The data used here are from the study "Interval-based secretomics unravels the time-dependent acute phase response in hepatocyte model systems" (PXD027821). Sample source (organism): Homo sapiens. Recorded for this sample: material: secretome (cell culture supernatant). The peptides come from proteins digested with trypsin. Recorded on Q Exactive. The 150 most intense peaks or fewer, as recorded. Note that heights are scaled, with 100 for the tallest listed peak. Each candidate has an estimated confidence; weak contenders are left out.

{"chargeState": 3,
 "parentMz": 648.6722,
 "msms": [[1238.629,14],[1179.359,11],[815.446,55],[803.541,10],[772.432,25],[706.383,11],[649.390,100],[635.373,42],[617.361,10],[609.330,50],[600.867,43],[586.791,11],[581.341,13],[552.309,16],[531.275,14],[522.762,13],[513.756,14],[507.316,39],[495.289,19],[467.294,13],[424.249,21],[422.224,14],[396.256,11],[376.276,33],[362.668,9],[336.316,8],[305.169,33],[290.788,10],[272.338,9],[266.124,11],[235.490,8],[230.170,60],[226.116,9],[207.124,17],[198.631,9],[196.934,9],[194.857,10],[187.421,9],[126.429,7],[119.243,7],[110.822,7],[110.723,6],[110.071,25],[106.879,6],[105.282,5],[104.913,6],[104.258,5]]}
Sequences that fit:
#1 [TMT6plex]-GHAGGPHSNQHQMK[TMT6plex] [0.99]
Calculated monoisotopic mass: 1942.9950 Da
Intensity explained: 55%
Backbone bonds with an ion: 11 of 13
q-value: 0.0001
Protein match: Dystrobrevin beta (DTNB, O60941)
Residues: 274-287
Species: Homo sapiens
Order not shown by the fragments: G1-H2, S8-N9
Identified fragments: 376.28 y1; 507.32 y2; 635.37 y3; 772.43 y4; 1238.63 y8; 424.25 b2; 495.29 b3; 552.31 b4; 609.33 b5; 305.17 b5²⁺; 706.38 b6; 422.22 b7²⁺; 522.76 b9²⁺; 586.79 b10²⁺; 617.36 y3-H2O; 513.76 b9-H2O²⁺; 396.26 a2; 467.29 a3; 266.12 internal QH; 110.07 H immonium; 230.17 tag ion